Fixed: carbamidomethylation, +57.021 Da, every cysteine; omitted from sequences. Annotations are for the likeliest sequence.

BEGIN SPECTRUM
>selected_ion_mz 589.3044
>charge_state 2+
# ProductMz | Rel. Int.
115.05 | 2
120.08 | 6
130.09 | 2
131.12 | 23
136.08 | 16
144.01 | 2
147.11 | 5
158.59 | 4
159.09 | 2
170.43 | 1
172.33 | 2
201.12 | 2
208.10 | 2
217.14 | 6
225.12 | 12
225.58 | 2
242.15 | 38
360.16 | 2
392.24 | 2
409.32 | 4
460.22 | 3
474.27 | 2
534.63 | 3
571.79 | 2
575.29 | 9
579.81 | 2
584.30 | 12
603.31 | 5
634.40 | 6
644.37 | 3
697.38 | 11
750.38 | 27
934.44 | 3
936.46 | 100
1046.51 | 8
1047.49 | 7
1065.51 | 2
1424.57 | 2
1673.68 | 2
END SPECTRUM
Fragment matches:
936.46 → y7
242.15 → b2
750.38 → y6
225.12 → b2-NH3
575.29 → b4
1046.51 → y8-H2O
1047.49 → y8-NH3
120.08 → imm F
603.31 → y5
147.11 → y1
460.22 → y7-NH3++
201.12 → y2-NH3
474.27 → y4
159.09 → imm W
130.09 → y1-NH3
ID: LQWFEQQAK (prob. 99%)
Modified residues: none
Elemental formula: C55H80N14O15
Monoisotopic mass: 1176.5928 Da
Mass error: +1.3 ppm
Bond coverage: 5 of 8
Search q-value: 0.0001
Protein match: Cytoplasmic 60S subunit biogenesis factor ZNF622 (ZNF622, Q969S3)
Protein positions: 180-188
Protein's organism: Homo sapiens
Neutral mass: 1176.594 Da
Order not fixed by the main ion series: L1-Q2, Q6-A8

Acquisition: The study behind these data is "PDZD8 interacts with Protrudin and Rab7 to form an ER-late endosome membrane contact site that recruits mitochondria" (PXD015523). The sample is from Homo sapiens. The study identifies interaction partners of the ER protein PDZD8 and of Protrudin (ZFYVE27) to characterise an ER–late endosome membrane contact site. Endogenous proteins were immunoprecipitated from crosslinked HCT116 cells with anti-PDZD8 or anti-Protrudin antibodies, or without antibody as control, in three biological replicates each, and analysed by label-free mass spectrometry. Recorded for this sample: strain: HCT116; material: cells; treatment: DSP crosslinking; extract: immunoprecipitation, on-bead tryptic digest. Proteolysis was carried out with trypsin. Mass spectrometer used: Q Exactive Plus. Processing: isotope clusters collapsed and converted to charge 1; other peaks left as measured.